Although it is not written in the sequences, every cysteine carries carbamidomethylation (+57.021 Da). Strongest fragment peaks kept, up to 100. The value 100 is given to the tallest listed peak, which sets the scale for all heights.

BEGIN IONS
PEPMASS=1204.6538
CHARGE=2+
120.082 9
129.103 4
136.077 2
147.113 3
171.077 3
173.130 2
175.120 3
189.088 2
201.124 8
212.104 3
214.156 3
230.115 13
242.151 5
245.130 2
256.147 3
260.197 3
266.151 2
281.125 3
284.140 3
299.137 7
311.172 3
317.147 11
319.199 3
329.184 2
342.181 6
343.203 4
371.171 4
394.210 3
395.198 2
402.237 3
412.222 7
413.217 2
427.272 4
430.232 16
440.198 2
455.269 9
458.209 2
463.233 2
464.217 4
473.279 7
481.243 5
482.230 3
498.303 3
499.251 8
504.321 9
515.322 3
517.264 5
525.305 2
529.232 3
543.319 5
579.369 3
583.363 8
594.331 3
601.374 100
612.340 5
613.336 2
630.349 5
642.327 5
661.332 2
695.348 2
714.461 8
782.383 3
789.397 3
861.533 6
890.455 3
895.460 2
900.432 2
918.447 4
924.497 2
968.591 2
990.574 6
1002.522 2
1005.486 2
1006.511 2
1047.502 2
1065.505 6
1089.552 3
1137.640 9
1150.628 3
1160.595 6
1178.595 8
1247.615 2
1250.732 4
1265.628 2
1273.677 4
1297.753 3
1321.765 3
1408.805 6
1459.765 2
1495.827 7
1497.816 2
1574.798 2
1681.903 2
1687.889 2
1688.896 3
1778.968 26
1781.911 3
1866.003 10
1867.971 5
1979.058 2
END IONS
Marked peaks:
147.113 → y(1)
260.197 → y(2)
504.321 → y(4)
601.374 → y(5)
714.461 → y(6)
861.533 → y(7)
990.574 → y(8)
1137.640 → y(9)
1250.732 → y(10)
1321.765 → y(11)
1408.805 → y(12)
1495.827 → y(13)
1681.903 → y(14)
1778.968 → y(15)
1866.003 → y(16)
1979.058 → y(17)
201.124 → b(2)
430.232 → b(4)
543.319 → b(5)
630.349 → b(6)
129.103 → y(1)-H2O
924.497 → y(16)-H2O++
412.222 → b(4)-H2O
525.305 → b(5)-H2O
612.340 → b(6)-H2O
895.460 → b(8)-H2O
173.130 → a(2)
402.237 → a(4)
515.322 → a(5)
171.077 → internal-ST-H2O
189.088 → internal-ST
212.104 → internal-TQ-H2O
214.156 → internal-QL-CO
230.115 → internal-TQ
242.151 → internal-QL
245.130 → internal-PF
256.147 → internal-PW-CO
284.140 → internal-PW
299.137 → internal-STQ-H2O
311.172 → internal-QLS-H2O
317.147 → internal-STQ
329.184 → internal-QLS
342.181 → internal-PPF
371.171 → internal-SPW
455.269 → internal-FLPP
458.209 → internal-SPWS
642.327 → internal-PWSSAL
120.082 → imm F
Interpretation: ISTQLSPWSSALFEFLPPFIK
Confidence: 0.95
PTMs: none; Explained intensity: 68%; Observed mass: 2407.293 Da; Order not shown by the fragments: I1-S2, T3-Q4, P18-F19

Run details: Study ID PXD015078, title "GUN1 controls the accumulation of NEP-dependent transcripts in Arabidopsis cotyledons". Organism(s): Arabidopsis thaliana. Conditions of this sample: strain: Col-0; genotype: wild type; material: seedlings (cotyledons); treatment: lincomycin; time: 6 days after sowing; extract: soluble protein fraction. The proteins were cleaved with trypsin. The experiment used Q Exactive as its mass spectrometer.